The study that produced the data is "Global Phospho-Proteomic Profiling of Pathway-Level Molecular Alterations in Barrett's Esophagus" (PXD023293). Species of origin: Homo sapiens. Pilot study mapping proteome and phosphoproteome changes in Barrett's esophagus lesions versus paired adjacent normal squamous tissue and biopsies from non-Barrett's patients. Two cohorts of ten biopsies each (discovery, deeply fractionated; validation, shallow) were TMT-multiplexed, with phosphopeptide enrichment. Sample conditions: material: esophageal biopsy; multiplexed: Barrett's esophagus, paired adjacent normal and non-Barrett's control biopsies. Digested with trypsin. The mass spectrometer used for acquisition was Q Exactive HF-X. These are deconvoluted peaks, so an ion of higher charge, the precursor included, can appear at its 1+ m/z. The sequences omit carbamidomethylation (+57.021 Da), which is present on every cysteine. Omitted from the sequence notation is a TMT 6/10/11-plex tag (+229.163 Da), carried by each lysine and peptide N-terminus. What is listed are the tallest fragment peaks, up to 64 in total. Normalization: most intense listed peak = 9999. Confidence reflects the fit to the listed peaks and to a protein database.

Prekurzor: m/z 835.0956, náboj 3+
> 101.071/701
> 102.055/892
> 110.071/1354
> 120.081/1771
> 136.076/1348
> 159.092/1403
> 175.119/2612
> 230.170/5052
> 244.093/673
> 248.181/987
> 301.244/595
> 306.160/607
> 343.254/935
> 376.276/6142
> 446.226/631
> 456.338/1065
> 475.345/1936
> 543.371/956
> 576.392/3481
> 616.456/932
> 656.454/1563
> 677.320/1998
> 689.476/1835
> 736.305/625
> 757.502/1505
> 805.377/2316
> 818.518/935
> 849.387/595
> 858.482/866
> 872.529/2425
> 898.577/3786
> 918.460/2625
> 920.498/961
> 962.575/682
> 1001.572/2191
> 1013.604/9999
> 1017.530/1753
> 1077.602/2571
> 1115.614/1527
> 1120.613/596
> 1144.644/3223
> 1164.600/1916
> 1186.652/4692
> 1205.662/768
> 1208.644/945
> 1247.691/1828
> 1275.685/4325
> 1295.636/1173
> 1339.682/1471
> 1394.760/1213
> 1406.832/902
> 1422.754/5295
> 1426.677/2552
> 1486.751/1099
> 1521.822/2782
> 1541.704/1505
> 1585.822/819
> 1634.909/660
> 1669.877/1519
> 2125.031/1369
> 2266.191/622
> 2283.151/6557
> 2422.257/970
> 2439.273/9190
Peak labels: y1 at 175.119, y2 at 306.160, y5 at 677.320, y6 at 805.377, y7 at 918.460, y8 at 1017.530, y9 at 1164.600, y10 at 1295.636, y11 at 1426.677, y12 at 1541.704, b4 at 962.575, b5 at 1077.602, b6 at 1208.644, b7 at 1339.682, b8 at 1486.751, b9 at 1585.822, b4-CH4SO at 898.577, b5-CH4SO at 1013.604, b6-CH4SO at 1144.644, b7-CH4SO at 1275.685, b8-CH4SO at 1422.754, b9-CH4SO at 1521.822, b10-CH4SO at 1634.909, immonium Q at 101.071, immonium F at 120.081, immonium W at 159.092, cleaved tag at 230.170
Suggested sequence: M(+15.99)KIDDMMFVLQGQWMR - very high
Elemental formula: C105[13C]8H181N25[15N]2O28S4
Monoisotopic mass: 2502.2661 Da
Bond coverage: 10 of 15
Taxon: Homo sapiens
Measured neutral mass: 2502.265 Da
Residues whose order the peaks leave open: M1-D4, G12-W14